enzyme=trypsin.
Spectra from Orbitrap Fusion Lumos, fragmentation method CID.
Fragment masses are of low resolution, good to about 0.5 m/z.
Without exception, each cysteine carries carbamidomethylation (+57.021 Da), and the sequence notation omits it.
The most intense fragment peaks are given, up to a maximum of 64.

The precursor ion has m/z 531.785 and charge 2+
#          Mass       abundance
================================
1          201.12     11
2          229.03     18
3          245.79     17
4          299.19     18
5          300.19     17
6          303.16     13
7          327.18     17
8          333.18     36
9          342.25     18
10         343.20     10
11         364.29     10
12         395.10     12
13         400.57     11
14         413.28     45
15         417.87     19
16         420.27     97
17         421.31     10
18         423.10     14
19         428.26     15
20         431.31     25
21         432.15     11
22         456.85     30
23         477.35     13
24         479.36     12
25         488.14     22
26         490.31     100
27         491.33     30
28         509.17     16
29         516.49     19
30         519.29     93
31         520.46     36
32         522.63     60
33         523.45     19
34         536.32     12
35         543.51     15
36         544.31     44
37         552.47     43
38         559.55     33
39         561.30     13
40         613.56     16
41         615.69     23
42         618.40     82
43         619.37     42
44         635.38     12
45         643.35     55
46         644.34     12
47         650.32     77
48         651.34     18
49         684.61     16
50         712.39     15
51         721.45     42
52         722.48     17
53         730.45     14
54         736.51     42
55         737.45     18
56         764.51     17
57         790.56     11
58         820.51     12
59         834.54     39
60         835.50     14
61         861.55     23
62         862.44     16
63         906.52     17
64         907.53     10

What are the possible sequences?
  IDLAMVSSAR	secure, 99%

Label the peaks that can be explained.
* 201.12 = a2
* 333.18 = y3
* 342.25 = b3
* 413.28 = b4
* 417.87 = y8^2
* 420.27 = y4
* 421.31 = y4 M+1
* 519.29 = y5
* 520.46 = y5 M+1
* 522.63 = parent-H2O^2
* 544.31 = b5
* 643.35 = b6
* 644.34 = b6 M+1
* 650.32 = y6
* 651.34 = y6 M+1
* 712.39 = b7-H2O
* 721.45 = y7
* 722.48 = y7 M+1
* 730.45 = b7
* 834.54 = y8
* 835.50 = y8 M+1

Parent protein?
Phosphoglycerate mutase family protein (H641_05133, U1GFA9), residues 44 to 53.